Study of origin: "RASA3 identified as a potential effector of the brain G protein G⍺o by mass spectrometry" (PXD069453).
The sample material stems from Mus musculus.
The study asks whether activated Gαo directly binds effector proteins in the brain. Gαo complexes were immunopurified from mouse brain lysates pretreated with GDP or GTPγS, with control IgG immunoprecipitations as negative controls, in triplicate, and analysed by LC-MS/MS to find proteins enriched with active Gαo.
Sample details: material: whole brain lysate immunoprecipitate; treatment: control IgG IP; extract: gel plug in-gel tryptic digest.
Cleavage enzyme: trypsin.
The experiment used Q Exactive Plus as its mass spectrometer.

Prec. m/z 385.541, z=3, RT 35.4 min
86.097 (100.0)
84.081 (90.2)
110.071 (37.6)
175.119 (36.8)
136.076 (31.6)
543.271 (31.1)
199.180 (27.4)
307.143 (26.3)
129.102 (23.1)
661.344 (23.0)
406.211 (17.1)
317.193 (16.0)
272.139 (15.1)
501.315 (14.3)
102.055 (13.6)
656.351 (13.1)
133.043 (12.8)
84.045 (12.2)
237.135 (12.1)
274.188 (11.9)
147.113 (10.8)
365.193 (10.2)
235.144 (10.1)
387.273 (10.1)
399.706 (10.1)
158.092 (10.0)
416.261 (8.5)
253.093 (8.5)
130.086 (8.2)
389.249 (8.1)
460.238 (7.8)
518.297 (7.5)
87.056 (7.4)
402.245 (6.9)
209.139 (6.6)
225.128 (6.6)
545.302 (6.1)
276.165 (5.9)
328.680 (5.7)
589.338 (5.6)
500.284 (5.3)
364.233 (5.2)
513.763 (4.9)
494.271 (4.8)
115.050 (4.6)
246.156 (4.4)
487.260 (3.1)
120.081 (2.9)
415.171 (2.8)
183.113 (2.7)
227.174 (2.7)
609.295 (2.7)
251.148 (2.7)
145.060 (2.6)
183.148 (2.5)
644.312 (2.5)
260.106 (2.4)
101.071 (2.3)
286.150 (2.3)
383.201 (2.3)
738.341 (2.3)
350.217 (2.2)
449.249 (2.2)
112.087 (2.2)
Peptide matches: {"KLDHC[+57.0215]NIVR": 0.99}
PTMs: carbamidomethylation on C5
Chemical formula: C48H83N17O14S
Monoisotopic mass: 1153.6026 Da
Matched intensity: 47%
Cleavages seen: 7 of 8
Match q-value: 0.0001
Order not shown by the fragments: L2-D3
Peak assignments: Imm-K-NH3 = 84.081; Imm-L/I = 86.097; Imm-N = 87.056; Imm-H = 110.071; Imm-R-NH3 = 112.087; Imm-C(cam) = 133.043; y1-NH3 = 158.092; y1 = 175.119; y2 = 274.188; y3 = 387.273; y6 2+ = 399.706; b4 = 494.271; y4 = 501.315; y8 2+ = 513.763; y5-NH3 = 644.312; y5 = 661.344